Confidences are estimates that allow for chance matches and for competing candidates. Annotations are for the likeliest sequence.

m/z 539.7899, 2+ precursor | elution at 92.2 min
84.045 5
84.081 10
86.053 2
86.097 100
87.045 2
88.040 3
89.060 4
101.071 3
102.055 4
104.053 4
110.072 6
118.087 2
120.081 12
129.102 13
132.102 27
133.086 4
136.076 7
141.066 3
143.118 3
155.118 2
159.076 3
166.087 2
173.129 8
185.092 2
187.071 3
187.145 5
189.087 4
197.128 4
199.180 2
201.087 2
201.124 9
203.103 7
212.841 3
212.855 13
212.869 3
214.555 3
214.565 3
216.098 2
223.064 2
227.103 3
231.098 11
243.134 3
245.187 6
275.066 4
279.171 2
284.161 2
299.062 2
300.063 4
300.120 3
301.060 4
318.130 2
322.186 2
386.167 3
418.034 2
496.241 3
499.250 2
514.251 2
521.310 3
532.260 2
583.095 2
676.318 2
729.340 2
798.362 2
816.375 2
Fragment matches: 84.045 is Imm-E-H2O; 86.097 is Imm-L/I; 102.055 is Imm-E; 132.102 is y1; 141.066 is internal AS-H2O; 159.076 is internal AS; 173.129 is internal SL-CO; 189.087 is internal TS; 201.124 is internal SL; 203.103 is a2; 216.098 is internal SGA; 231.098 is b2; 245.187 is y2; 300.120 is b3-H2O; 318.130 is b3; 514.251 is b5-H2O; 532.260 is b5; 676.318 is b7; 729.340 is b8-H2O; 816.375 is b9-H2O
Ranking:
1. TESLTSGASLL (high)
Modifications: none | Elemental formula: C45H79N11O19 | Matched intensity: 55% | Protein: Nuclear factor NF-kappa-B p105 subunit (NFKB1, P19838) | Location: 939-949 | Organism: Homo sapiens | Order not shown by the fragments: T1-E2, L4-T5, S6-G7, A8-S9

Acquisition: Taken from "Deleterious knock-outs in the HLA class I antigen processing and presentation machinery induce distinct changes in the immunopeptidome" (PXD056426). Source species: Homo sapiens. The study examines how knocking out single genes of the HLA class I antigen processing and presentation machinery (B2M, TAP1, TAP2, TAPBP, IRF2, PDIA3, ERAP1, GANAB, SPPL3, CANX, CALR) in isogenic HAP1 cells changes the presented immunopeptidome compared with wild type cells. Three biological replicates per clone were immunoprecipitated for HLA-I peptides and measured by DDA and DIA, alongside shotgun proteomics. Measurement was carried out with no protease digestion. Tandem mass spectra were obtained on Q Exactive HF by means of HCD fragmentation.